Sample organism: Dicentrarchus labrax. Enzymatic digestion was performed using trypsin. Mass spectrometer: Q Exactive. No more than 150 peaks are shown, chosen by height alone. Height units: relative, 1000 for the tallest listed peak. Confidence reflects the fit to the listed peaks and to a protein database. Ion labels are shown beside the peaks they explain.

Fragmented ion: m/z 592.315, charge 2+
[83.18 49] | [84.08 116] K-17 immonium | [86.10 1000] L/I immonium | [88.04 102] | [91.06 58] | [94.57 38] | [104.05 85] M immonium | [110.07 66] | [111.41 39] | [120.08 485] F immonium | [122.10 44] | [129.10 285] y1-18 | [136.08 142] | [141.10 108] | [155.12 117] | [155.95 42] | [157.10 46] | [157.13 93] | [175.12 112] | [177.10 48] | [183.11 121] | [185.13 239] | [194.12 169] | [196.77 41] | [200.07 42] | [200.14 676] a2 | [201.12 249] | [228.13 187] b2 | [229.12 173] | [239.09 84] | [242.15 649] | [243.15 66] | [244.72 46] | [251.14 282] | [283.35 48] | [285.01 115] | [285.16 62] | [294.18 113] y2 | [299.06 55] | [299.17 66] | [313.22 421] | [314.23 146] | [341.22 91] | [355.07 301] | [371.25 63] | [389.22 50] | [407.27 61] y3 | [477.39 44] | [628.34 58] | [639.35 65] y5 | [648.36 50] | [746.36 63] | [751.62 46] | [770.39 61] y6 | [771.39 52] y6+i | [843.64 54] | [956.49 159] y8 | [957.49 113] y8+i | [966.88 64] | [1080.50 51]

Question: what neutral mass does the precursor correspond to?
1182.615 Da, calculated as (m/z − 1.00728) × 2.

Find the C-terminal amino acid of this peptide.
Lysine, K.

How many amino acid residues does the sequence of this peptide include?
10 residues long.

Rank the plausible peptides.
NISVMTMIFK
Conf.: 99%
Other contenders: none